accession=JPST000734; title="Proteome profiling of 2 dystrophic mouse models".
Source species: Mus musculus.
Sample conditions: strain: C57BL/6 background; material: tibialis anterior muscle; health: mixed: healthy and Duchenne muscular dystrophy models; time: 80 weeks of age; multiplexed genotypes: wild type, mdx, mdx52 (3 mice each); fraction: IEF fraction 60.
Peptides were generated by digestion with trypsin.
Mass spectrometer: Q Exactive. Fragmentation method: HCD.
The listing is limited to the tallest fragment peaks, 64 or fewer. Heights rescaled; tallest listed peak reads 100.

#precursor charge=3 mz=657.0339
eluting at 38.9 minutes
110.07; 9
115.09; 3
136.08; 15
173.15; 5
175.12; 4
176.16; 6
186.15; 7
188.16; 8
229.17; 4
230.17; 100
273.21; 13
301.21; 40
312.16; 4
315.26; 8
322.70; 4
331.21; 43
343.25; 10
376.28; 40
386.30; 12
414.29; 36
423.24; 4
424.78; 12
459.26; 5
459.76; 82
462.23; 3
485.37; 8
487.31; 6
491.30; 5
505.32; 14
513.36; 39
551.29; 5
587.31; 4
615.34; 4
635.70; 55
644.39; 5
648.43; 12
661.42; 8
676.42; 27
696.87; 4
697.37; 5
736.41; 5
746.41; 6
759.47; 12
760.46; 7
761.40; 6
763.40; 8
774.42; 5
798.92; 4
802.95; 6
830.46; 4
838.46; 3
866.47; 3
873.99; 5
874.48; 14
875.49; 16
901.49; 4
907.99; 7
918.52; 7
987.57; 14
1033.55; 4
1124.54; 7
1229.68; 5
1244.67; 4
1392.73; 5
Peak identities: immonium Y = 136.08, cleaved tag = 230.17, a1 = 273.21, b1 = 301.21, y3-NH3^2 = 322.70, y3^2 = 331.21, y1 = 376.28, a2 = 386.30, b2 = 414.29, y6^2 = 459.76, a3 = 485.37, y2-H2O = 487.31, y2 = 505.32, b3 = 513.36, p-CH4SO^3 = 635.70, y3-NH3 = 644.39, a4 = 648.43, y3 = 661.42, b4 = 676.42, y5-NH3 = 830.46, y6-NH3 = 901.49, y6 = 918.52, b7-CH4SO = 987.57, y7 = 1033.55, y9-CH4SO = 1229.68, b10-CH4SO = 1244.67, y10-CH4SO = 1392.73
Likeliest peptide: [TMT6plex]-AIVYM[Oxidation]IDAADREK[TMT6plex]
How sure: very high
Formula: C81[13C]8H147N19[15N]2O26S
Precursor error: +2.2 ppm
Share of listed intensity explained: 72%
From protein: ADP-ribosylation factor-like protein 8B (Arl8b, Q9CQW2)
Position in protein: 91-103
Measured neutral mass: 1968.080 Da
Cleavage: one end was not made by the enzyme
Order not fixed by the main ion series: M5-I6, A8-D10